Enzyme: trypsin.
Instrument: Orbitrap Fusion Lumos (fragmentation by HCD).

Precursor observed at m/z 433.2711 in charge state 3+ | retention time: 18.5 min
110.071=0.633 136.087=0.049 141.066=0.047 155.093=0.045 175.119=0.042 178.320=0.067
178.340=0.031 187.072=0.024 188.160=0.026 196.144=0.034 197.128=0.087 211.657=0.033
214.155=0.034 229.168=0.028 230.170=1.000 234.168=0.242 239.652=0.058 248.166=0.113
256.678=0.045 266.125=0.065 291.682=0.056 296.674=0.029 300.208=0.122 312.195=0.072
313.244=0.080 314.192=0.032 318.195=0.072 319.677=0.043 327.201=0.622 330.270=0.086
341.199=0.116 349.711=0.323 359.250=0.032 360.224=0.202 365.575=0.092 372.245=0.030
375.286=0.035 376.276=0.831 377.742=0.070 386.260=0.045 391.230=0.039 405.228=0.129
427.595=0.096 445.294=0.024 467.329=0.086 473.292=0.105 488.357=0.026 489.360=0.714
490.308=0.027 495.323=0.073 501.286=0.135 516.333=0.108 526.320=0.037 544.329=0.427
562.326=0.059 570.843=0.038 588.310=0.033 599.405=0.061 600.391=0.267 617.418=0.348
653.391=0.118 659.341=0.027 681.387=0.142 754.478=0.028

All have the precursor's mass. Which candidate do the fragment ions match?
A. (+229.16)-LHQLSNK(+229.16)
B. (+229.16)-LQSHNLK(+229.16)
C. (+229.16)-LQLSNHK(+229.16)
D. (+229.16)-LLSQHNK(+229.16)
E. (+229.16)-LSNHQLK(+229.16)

Option: E; peptide: (+229.16)-LSNHQLK(+229.16). Matching b and y ions: 1 for A, 3 for B, 2 for C, 2 for D and 9 for E.

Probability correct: 95%
Ion assignments:
m/z 230.170: tag ion
m/z 376.276: y1
m/z 489.360: y2
m/z 110.071: immonium H
m/z 544.329: b3
m/z 617.418: y3
m/z 600.391: y3-NH3
m/z 681.387: b4
m/z 405.228: b5(2+)
m/z 653.391: a4
m/z 341.199: b4(2+)
m/z 516.333: a3
m/z 427.595: precursor-NH3(3+)
m/z 377.742: y4(2+)
m/z 266.125: internal-HQ
m/z 599.405: y3-H2O
m/z 526.320: b3-H2O
m/z 359.250: y1-NH3
m/z 754.478: y4